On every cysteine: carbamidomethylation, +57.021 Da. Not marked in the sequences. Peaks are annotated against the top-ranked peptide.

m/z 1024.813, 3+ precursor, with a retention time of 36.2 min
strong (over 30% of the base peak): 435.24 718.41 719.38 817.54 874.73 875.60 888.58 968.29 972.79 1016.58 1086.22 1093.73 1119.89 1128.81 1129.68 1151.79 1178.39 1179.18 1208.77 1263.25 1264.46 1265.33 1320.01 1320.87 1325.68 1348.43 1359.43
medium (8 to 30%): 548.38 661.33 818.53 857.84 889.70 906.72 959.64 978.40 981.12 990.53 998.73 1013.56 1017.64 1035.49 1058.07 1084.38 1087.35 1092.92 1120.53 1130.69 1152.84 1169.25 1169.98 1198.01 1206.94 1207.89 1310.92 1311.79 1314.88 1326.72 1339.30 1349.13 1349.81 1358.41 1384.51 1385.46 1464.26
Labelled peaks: y4+ = 435.24 | y5+ +L = 548.38 | y6+ +L = 661.33 | y7+ +G = 718.41 | y8+ +V = 817.54 | y9+ +A = 888.58 | y10+ +A = 959.64 | y11+ +G = 1016.58 | y12+ +L = 1129.68 | y17++ = 874.73 | y21++ = 1086.22 | y22++ +M = 1151.79 | b12+ = 1325.68 | b17++ = 972.79 | b20++ +LGA = 1092.92 | b21++ +A = 1128.81 | b22++ +V = 1178.39 | b23++ +G = 1206.94 | b24++ +L = 1263.25 | b25++ +L = 1320.01 | b26++ +G = 1348.43 | b22-H2O++ = 1169.25 | b26-H2O++ = 1339.30 | y7+ 13C = 719.38 | y8+ 13C = 818.53 | y9+ 13C = 889.70 | y11+ 13C = 1017.64 | y12+ 13C = 1130.69 | b12+ 13C = 1326.72
Leading candidate: ESDNVLIMGHQTPDMDCLGAAVGLLGACK
Certainty: very high
Mods: only the fixed ones | Formula: C127H210N36O44S4 | Cleavages seen: 13 of 28 | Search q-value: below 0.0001 | Order not shown by the fragments: E1-I7, G9-T12, P13-C17, A27-K29

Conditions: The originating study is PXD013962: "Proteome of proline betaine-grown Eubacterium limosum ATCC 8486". The origin of the sample is Eubacterium limosum. Sample details: strain: ATCC 8486; material: cells; medium: defined medium with 50 mM proline betaine; treatment: growth substrate proline betaine. Digestion was done with trypsin. Note that the instrument was Orbitrap Fusion. Fragment m/z values are accurate only to about 0.5.